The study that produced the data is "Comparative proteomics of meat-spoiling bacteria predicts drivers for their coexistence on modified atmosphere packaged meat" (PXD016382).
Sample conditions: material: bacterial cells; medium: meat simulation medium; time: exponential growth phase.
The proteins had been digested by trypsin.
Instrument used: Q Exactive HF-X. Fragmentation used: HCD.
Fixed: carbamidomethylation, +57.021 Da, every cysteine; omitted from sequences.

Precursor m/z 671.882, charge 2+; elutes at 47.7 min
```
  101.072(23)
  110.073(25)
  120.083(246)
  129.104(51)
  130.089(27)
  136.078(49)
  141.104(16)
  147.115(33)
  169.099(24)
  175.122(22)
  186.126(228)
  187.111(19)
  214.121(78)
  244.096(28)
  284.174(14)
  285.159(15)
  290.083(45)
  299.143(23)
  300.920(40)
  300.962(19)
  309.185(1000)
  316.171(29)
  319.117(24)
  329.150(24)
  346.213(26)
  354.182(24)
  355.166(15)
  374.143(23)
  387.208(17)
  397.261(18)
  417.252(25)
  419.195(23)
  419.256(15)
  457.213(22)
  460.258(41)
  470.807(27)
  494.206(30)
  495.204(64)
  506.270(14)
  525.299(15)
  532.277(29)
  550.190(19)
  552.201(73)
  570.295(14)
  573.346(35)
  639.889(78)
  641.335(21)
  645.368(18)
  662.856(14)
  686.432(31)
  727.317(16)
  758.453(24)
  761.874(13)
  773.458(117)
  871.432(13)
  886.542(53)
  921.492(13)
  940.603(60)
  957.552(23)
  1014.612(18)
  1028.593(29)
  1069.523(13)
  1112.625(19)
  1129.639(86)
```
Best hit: NVDQLSLLNQAK
Reliability: 0.99
Other possibilities: none
Chemical formula: C57H99N17O20
Theoretical neutral mass: 1341.7252 Da
Cleavages seen: 9 of 11
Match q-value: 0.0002
Protein: Cation-translocating P-type ATPase (RAK27_15410, A0AAW9K943)
Organism: Carnobacterium maltaromaticum
Neutral mass: 1341.749 Da
Order not fixed by the main ion series: N1-V2, Q10-A11
Explained peaks: 186.126: a(2) | 773.458: y(7) | 1129.639: y(10) | 214.121: b(2) | 886.542: y(8) | 129.104: y(1)-18 | 460.258: y(4) | 573.346: y(5) | 147.115: y(1) | 686.432: y(6) | 130.089: y(1)-17 | 346.213: y(3) | 329.150: b(3) | 101.072: imm. Q | 457.213: b(4) | 1014.612: y(9) | 570.295: b(5)